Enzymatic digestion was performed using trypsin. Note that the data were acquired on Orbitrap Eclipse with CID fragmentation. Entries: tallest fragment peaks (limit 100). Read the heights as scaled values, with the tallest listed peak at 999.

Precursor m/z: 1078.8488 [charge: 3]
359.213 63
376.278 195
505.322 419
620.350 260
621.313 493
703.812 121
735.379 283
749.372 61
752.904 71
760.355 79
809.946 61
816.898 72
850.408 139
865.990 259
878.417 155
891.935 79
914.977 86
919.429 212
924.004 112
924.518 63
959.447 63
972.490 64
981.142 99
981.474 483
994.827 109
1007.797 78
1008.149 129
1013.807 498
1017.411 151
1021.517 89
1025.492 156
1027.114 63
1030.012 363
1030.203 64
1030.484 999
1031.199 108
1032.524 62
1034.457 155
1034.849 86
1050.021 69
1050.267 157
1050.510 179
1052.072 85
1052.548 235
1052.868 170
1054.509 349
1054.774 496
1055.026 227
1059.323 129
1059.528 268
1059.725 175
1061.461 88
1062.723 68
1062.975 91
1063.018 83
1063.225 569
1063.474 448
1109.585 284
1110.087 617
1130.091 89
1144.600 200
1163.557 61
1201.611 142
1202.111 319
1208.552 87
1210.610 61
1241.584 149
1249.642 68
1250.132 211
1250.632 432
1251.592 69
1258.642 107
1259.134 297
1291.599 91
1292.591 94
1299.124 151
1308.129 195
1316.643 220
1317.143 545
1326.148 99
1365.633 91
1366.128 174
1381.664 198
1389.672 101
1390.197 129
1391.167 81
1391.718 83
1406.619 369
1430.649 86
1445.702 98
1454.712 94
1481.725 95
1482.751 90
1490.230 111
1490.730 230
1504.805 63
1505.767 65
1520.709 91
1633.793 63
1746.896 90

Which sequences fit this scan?
1) [+229.1629]-EFDQEFHEDILLK[+229.1629]DS[+79.9663]DDDEK[+229.1629] [very high]

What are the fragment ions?
376.278 (y1) | 505.322 (y2) | 620.350 (y3) | 735.379 (y4) | 850.408 (y5) | 1017.411 (y6) | 914.977 (y11++) | 972.490 (y12++) | 359.213 (b1) | 621.313 (b3) | 749.372 (b4) | 878.417 (b5) | 1025.492 (b6) | 1291.599 (b8) | 1406.619 (b9) | 703.812 (b9++) | 760.355 (b10++) | 816.898 (b11++) | 1052.072 (b13++) | 1109.585 (b14++) | 1365.633 (b18++) | 919.429 (y6-H3PO4) | 1034.457 (y7-H3PO4) | 1391.718 (y8-H3PO4) | 1504.805 (y9-H3PO4) | 752.904 (y9-H3PO4++) | 865.990 (y11-H3PO4++) | 1130.091 (y15-H3PO4++) | 1258.642 (y17-H3PO4++) | 1299.124 (y17-NH3++) | 1201.611 (b16-H3PO4++) | 1241.584 (b16-H2O++) | 1259.134 (b17-H3PO4++) | 1316.643 (b18-H3PO4++) | 1110.087 (b14++ 13C) | 1202.111 (b16-H3PO4++ 13C) | 1292.591 (b8 13C) | 1317.143 (b18-H3PO4++ 13C) | 1366.128 (b18++ 13C)

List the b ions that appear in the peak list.
b1, b3, b4, b5, b6, b8, b9, b10, b11, b13, b14 and b18.

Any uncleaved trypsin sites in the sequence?
Cleavage was missed after K13, for a total of 1.

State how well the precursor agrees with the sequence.
The mass error is -0.5 ppm, as the calculated m/z is 1078.8493.

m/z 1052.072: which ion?
The ion b13++ accounts for m/z 1052.072: the first 13 residues (EFDQEFHEDILLK), charge 2+.